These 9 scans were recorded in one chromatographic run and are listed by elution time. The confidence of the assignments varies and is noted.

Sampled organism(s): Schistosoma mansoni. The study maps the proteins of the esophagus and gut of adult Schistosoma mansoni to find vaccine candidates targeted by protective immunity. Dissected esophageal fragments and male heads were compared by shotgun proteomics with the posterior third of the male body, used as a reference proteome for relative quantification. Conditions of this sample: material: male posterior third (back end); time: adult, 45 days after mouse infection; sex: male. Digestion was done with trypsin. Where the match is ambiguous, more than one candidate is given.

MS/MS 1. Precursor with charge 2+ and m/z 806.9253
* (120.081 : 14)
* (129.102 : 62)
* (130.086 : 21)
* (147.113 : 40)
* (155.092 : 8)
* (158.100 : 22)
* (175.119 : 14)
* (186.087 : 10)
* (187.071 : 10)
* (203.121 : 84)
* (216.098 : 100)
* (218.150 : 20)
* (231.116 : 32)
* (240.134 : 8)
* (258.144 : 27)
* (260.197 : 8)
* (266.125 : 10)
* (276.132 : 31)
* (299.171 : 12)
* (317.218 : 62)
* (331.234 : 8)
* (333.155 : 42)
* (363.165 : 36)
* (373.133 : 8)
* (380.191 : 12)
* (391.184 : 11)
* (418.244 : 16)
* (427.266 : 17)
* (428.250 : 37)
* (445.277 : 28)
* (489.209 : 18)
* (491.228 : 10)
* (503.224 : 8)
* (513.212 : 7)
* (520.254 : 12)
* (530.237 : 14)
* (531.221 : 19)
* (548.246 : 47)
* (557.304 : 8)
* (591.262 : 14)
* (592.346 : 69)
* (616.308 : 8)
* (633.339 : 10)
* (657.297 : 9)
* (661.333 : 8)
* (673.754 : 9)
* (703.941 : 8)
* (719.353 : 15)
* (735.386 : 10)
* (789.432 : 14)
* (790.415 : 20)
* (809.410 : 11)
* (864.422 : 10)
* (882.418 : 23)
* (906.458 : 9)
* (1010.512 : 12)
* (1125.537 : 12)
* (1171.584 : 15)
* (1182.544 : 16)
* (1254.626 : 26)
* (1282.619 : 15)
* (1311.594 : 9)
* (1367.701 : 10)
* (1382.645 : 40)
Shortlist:
1. EEQNRPVSQGGVIAK via the M+1 peak	probable, 85%
Mods: none | Matched intensity: 14% | Residues whose order the peaks leave open: E1-R5, P6-G10
Identified fragments: 129.102 = y1-H2O, 130.086 = y1-NH3, 147.113 = y1, 218.150 = y2, 331.234 = y3, 657.297 = b5, 1125.537 = b10, 1182.544 = b11

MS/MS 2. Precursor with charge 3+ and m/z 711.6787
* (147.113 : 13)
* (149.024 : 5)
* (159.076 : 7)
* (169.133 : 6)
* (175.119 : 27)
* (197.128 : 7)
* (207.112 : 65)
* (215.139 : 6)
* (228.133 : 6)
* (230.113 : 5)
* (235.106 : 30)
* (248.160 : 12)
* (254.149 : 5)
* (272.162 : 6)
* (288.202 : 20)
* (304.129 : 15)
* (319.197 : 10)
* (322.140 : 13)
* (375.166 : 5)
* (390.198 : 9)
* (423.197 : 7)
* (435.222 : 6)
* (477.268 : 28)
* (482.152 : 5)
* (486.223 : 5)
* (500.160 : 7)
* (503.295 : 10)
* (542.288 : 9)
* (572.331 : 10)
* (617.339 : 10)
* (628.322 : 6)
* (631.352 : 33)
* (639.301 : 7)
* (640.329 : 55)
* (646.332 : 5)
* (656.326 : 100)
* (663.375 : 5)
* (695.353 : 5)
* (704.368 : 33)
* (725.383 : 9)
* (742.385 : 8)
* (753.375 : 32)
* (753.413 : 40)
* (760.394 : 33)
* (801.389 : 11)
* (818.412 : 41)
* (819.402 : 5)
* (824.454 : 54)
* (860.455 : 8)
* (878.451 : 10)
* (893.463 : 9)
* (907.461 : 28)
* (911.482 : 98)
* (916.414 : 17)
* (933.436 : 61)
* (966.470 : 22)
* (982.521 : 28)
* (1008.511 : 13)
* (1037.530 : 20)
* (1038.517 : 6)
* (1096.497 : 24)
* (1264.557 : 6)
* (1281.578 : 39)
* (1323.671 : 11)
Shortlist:
1. LGPHHNPVGGAYN[Deamidated]NSNLTNR	probable, 95%
Mods: deamidation on N13 | Matched intensity: 37% | Residues whose order the peaks leave open: L1-H5, G9-A11, L17-N19
Identified fragments: 175.119 = y1, 254.149 = PVG internal, 486.223 = PHHN internal, 503.295 = y4, 542.288 = b5, 617.339 = y5, 639.301 = b6-NH3, 656.326 = b6, 704.368 = y6, 725.383 = a7, 753.375 = b7, 801.389 = y7-NH3, 818.412 = y7, 916.414 = y8-NH3, 933.436 = y8, 1037.530 = b11, 1096.497 = y9, 1264.557 = y12-NH3, 1281.578 = y12

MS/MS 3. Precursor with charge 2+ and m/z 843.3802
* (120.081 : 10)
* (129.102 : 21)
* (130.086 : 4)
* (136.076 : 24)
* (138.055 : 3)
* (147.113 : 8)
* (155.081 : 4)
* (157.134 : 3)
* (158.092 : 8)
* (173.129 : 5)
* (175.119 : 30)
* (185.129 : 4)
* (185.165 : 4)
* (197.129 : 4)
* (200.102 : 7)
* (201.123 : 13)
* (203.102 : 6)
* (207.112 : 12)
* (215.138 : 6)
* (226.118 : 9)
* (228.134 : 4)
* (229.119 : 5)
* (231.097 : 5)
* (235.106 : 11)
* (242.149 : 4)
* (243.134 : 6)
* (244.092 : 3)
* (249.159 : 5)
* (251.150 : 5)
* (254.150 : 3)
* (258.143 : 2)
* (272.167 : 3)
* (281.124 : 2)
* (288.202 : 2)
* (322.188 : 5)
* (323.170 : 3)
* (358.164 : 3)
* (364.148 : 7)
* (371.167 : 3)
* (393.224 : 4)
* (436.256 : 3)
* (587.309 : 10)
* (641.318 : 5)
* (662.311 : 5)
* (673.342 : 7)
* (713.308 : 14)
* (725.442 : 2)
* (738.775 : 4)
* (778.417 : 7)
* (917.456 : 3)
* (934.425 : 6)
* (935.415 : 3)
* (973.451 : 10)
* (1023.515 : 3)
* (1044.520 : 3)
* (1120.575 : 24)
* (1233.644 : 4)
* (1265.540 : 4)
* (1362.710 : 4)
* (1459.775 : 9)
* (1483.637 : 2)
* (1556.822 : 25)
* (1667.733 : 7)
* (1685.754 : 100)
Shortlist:
1. AYEVLDEQEGHAFR + a sodium ion in place of a proton (+21.982 Da) (site open)	probable, 90%
Identified fragments: 120.081 = immonium F, 136.076 = immonium Y, 158.092 = y1-NH3, 175.119 = y1, 207.112 = a2, 235.106 = b2, 322.188 = y2, 364.148 = b3, 393.224 = y3, 587.309 = y5, 713.308 = b6, 973.451 = y8, 1685.754 = prec

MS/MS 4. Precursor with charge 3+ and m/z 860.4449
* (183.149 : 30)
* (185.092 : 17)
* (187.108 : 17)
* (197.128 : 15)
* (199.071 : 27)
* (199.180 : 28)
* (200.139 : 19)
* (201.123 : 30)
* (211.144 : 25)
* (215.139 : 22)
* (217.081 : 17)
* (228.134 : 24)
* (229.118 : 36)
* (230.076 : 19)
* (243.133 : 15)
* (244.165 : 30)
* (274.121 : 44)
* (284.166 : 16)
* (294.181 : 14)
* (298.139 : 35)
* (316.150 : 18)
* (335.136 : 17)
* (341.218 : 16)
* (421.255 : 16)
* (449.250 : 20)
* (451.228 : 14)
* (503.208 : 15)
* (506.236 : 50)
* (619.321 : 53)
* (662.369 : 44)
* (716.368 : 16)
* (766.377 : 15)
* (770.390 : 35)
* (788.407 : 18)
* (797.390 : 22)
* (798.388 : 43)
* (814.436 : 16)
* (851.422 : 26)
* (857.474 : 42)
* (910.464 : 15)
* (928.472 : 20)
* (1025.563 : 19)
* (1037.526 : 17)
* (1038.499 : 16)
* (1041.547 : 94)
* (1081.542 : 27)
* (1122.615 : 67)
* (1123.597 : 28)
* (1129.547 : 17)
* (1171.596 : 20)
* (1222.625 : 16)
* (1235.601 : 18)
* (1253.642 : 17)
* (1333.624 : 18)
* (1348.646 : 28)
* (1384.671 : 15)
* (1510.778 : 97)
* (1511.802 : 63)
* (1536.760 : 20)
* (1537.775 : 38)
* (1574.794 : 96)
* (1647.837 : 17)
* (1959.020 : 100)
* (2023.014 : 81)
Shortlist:
1. RAYDIPPPPVDISDPRFPGNEPK via the M+2 peak	probable, 85%
Mods: none | Matched intensity: 29% | Residues whose order the peaks leave open: R1-D4, P9-D14, P15-R16, F17-N20, P22-K23
Identified fragments: 187.108 = y3++, 244.165 = y2, 294.181 = PPV internal, 298.139 = DIS-H2O internal, 316.150 = DIS internal, 506.236 = b4, 619.321 = b5, 716.368 = b6, 770.390 = y7-H2O, 788.407 = y7, 910.464 = b8, 1037.526 = b19-NH3++, 1041.547 = y9, 1536.760 = b14, 1537.775 = b14 M+1, 1959.020 = y18

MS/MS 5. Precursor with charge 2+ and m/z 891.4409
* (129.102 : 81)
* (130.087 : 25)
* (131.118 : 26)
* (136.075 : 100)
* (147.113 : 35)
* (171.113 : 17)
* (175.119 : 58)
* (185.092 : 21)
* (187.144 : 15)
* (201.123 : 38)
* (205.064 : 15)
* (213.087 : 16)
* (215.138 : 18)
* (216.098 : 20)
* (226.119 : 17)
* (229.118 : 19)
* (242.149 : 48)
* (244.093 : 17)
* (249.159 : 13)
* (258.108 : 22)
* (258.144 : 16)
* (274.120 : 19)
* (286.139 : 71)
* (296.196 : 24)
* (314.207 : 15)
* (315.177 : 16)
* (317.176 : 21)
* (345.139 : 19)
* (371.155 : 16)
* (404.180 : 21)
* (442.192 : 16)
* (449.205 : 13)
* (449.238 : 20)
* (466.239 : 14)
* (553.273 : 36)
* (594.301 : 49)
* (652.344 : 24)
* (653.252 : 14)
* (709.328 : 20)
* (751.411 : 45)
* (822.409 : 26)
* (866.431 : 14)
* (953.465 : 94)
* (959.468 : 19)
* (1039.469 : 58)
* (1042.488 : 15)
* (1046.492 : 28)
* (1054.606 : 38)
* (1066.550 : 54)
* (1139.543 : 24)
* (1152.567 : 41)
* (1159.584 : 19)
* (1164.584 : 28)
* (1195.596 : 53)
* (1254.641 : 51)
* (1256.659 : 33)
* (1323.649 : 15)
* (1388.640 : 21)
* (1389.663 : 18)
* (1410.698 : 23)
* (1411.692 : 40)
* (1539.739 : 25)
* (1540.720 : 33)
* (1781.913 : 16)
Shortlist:
1. IQESQEISDVVSSFGR via the M+1 peak	confident, 99%
Mods: none | Matched intensity: 30% | Residues whose order the peaks leave open: I1-Q2, S13-G15
Identified fragments: 175.119 = y1, 242.149 = b2, 345.139 = QES internal, 466.239 = y4, 553.273 = y5, 652.344 = y6, 751.411 = y7, 866.431 = y8, 953.465 = y9, 1066.550 = y10, 1195.596 = y11, 1323.649 = y12, 1410.698 = y13, 1411.692 = y13 M+1, 1539.739 = y14

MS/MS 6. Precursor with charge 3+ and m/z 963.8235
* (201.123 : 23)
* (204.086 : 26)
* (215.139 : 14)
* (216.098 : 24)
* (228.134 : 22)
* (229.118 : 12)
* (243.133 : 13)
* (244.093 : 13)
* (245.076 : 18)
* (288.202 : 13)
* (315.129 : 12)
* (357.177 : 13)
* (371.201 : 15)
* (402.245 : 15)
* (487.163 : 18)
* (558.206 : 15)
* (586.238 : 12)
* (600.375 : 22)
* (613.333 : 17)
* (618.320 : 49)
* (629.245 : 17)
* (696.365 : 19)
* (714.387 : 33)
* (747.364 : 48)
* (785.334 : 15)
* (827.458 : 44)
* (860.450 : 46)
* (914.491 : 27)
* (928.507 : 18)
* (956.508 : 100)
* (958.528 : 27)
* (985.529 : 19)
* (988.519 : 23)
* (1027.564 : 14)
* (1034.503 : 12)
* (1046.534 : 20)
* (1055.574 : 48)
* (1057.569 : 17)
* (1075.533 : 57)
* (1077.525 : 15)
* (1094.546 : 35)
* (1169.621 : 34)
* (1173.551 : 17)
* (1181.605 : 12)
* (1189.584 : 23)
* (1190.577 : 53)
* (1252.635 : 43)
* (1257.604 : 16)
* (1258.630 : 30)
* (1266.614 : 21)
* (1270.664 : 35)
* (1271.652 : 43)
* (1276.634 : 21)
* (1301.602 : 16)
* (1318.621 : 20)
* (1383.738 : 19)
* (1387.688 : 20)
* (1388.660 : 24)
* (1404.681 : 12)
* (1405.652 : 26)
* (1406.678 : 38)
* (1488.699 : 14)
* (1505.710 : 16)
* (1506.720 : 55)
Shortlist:
1. RVDELTIEVNTLTSQN[Deamidated]SQLESENLR	likely, 80%
2. RVDELTIEVNTLTSQ[Deamidated]NSQLESENLR	unlikely, 10%
Identified fragments for the first candidate: 201.123 = EV-CO internal, 215.139 = LT internal, 216.098 = NT internal, 228.134 = NL internal, 229.118 = EV internal, 243.133 = EL internal, 244.093 = QN[Deamidated] internal, 245.076 = DE internal, 288.202 = y2, 357.177 = ENL internal, 371.201 = b3, 402.245 = y3, 613.333 = b5, 618.320 = y5, 696.365 = b6-H2O, 714.387 = b6, 747.364 = y6, 827.458 = b7, 860.450 = y7, 928.507 = a8, 956.508 = b8, 988.519 = y8, 1055.574 = b9, 1075.533 = y9, 1169.621 = b10, 1173.551 = y10-NH3, 1190.577 = y10, 1252.635 = b11-H2O, 1270.664 = b11, 1301.602 = b23++, 1318.621 = y11, 1383.738 = b12, 1405.652 = y12, 1488.699 = y13-H2O, 1506.720 = y13

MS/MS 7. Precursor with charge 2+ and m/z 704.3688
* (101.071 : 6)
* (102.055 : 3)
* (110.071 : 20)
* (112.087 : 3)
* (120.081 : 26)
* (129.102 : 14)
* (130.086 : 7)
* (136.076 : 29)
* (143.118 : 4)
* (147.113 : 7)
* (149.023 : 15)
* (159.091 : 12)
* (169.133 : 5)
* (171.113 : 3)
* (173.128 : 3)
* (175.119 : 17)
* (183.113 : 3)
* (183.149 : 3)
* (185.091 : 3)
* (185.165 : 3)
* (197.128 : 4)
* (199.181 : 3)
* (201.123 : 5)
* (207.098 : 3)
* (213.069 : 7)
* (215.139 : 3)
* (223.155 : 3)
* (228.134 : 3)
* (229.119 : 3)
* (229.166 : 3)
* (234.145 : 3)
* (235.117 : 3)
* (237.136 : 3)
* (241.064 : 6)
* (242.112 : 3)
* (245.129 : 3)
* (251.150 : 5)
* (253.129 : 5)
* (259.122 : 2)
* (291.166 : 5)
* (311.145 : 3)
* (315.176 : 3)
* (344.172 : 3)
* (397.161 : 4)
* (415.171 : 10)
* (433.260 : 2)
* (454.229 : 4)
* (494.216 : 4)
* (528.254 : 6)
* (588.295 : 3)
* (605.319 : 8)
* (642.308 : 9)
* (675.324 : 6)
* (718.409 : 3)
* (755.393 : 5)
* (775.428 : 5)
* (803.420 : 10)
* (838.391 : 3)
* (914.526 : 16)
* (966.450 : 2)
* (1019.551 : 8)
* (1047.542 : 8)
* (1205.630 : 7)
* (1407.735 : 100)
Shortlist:
1. C[Pyro-carbamidomethyl]PPRPVLPFWR	likely, 75%
Identified fragments: 112.087 = immonium R-NH3, 120.081 = immonium F, 159.091 = immonium W, 175.119 = y1, 213.069 = a2, 241.064 = b2, 344.172 = y2-NH3, 494.216 = b4, 588.295 = y4-NH3, 605.319 = y4, 718.409 = y5, 775.428 = a7, 803.420 = b7, 914.526 = y7, 1019.551 = a9, 1047.542 = b9, 1407.735 = prec

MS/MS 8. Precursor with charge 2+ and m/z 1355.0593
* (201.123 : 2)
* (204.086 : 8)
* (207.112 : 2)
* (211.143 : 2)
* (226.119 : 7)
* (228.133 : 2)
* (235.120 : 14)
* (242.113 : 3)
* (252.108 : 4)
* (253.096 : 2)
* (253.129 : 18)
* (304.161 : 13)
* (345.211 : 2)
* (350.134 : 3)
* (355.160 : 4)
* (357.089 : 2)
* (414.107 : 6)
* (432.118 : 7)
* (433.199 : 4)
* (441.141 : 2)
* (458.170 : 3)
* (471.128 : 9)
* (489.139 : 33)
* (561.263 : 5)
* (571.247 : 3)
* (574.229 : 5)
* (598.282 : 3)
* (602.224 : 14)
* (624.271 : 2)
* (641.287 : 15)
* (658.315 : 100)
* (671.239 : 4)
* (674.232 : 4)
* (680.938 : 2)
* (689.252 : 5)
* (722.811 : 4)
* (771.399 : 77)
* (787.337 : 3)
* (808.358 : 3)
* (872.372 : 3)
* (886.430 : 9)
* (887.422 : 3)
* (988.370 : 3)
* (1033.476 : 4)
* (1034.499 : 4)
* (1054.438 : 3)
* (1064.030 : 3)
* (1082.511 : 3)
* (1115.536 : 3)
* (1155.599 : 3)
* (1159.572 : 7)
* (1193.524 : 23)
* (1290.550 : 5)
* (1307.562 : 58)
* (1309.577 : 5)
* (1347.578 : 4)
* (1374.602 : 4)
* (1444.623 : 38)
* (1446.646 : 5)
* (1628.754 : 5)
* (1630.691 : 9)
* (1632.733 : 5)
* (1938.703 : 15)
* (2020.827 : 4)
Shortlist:
1. C[Pyro-carbamidomethyl]SGSGGISFDQWHNC[Carbamidomethyl]FDIPQEER	likely, 70%
Identified fragments: 201.123 = IS internal, 211.143 = IP internal, 226.119 = PQ internal, 228.133 = GGI internal, 252.108 = HN internal, 304.161 = y2, 350.134 = SFD internal, 355.160 = PQE internal, 357.089 = b4-H2O, 414.107 = b5-H2O, 432.118 = b5, 433.199 = y3, 471.128 = b6-H2O, 489.139 = b6, 561.263 = y4, 574.229 = a7, 602.224 = b7, 641.287 = y5-NH3, 658.315 = y5, 671.239 = b8-H2O, 689.252 = b8, 722.811 = y11++, 771.399 = y6, 886.430 = y7, 1033.476 = y8, 1054.438 = y16++, 1193.524 = y9, 1290.550 = y10-NH3, 1307.562 = y10, 1444.623 = y11, 1630.691 = y12, 1938.703 = b17, 2020.827 = y15

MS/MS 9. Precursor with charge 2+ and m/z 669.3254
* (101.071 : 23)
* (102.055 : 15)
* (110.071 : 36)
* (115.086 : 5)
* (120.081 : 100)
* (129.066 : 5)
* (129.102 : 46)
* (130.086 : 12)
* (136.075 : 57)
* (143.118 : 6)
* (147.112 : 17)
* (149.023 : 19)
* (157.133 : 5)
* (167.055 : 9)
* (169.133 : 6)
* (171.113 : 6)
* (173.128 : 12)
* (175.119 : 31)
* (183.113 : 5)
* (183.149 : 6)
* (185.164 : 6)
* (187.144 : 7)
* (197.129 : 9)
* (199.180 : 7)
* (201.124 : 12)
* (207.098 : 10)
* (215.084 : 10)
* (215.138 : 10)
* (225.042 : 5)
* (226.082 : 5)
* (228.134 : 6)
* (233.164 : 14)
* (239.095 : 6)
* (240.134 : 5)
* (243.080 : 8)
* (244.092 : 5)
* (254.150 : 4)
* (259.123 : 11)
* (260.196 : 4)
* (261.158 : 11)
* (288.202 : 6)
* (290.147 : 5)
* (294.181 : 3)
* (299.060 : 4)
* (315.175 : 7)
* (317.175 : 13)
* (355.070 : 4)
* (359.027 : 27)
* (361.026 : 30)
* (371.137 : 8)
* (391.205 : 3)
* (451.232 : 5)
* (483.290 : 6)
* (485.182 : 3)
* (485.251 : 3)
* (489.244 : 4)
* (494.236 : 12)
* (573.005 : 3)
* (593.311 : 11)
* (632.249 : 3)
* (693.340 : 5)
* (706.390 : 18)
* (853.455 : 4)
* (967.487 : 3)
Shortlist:
1. C[Pyro-carbamidomethyl]VQNFLVTMSR	likely, 70%
Identified fragments: 101.071 = immonium Q, 120.081 = immonium F, 175.119 = y1, 215.084 = a2, 243.080 = b2, 371.137 = b3, 485.182 = b4, 489.244 = VQNF internal, 494.236 = y4, 593.311 = y5, 632.249 = b5, 706.390 = y6, 853.455 = y7, 967.487 = y8